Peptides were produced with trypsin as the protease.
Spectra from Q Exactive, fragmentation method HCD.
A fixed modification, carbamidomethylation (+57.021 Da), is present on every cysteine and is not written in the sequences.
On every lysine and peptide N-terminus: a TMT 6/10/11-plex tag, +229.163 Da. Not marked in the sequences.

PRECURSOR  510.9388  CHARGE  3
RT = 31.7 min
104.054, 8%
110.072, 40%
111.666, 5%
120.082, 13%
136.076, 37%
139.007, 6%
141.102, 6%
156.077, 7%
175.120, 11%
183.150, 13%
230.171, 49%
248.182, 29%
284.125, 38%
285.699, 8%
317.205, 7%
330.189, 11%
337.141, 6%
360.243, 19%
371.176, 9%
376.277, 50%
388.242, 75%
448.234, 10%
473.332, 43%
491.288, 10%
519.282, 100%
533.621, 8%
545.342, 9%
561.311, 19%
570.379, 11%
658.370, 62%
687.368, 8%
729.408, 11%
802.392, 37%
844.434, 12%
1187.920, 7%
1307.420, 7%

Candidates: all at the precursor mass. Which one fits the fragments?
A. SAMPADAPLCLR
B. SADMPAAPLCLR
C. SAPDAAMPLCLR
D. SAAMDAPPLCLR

Choice A (SAMPADAPLCLR).

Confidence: confident, 99%
Fragment matches: b3 at 519.282; b2 at 388.242; y5 at 658.370; tag ion at 230.171; internal-PAD at 284.125; b6 at 802.392; y4 at 561.311; a2 at 360.243; y7 at 844.434; y1 at 175.120; y6 at 729.408; y3 at 448.234; a3 at 491.288; internal-PLC at 371.176; immonium M at 104.054; b5 at 687.368; b1 at 317.205